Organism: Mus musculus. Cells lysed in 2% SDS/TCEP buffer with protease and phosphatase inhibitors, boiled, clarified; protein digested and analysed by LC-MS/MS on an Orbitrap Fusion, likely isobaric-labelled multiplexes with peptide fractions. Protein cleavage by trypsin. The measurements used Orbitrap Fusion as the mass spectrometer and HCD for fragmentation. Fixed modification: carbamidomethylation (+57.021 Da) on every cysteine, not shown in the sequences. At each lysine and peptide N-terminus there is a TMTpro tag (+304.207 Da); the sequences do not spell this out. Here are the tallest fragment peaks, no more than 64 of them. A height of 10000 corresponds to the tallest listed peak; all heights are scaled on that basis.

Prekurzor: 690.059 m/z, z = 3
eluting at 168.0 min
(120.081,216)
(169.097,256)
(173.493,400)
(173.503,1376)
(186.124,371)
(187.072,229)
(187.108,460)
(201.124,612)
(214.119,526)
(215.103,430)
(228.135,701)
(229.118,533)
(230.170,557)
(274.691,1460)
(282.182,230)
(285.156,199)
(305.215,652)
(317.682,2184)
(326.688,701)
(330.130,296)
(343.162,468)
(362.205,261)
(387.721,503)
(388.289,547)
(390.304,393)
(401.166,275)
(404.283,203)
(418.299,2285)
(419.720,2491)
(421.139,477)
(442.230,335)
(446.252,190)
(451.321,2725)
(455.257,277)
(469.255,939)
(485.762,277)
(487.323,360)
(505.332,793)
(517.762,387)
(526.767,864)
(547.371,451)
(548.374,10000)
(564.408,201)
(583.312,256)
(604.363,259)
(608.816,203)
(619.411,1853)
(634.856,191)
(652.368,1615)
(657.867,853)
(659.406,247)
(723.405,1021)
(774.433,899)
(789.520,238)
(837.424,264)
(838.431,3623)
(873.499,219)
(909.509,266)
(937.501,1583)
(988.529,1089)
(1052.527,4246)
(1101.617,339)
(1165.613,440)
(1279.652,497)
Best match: ISM(+15.99)ADVDLNVAAPK, probability 0.99
Modified residues: oxidation on M3
Molecular formula: C78[13C]14H156N18[15N]4O28S
Calculated monoisotopic mass: 2067.1531 Da
Matched intensity: 74%
Cleavages seen: 12 of 13
Organism: Mus musculus
Stretches of unproven order: V10-A11
Fragment assignments: internal-AP = 169.097; internal-NV-28 = 186.124; internal-AD = 187.072; internal-DV-28 = 187.108; internal-DL-28 = 201.124; internal-NV = 214.119; internal-DV = 215.103; internal-LN = 228.135; internal-DL = 229.118; y2^2+ = 274.691; internal-NVA = 285.156; cleaved tag = 305.215; internal-DVD = 330.130; internal-DLN = 343.162; a1 = 390.304; internal-ADVD = 401.166; b1 = 418.299; internal-SM(+15.99)AD = 421.139; internal-VDLN = 442.230; y1 = 451.321; b2-18 = 487.323; b2 = 505.332; y2 = 548.374; y3 = 619.411; b3 = 652.368; b4-64 = 659.406; b4 = 723.405; b5-64 = 774.433; y5 = 789.520; b5 = 838.431; b6-64 = 873.499; a6 = 909.509; b6 = 937.501; b7-64 = 988.529; b7 = 1052.527; b8-64 = 1101.617; b8 = 1165.613; b9 = 1279.652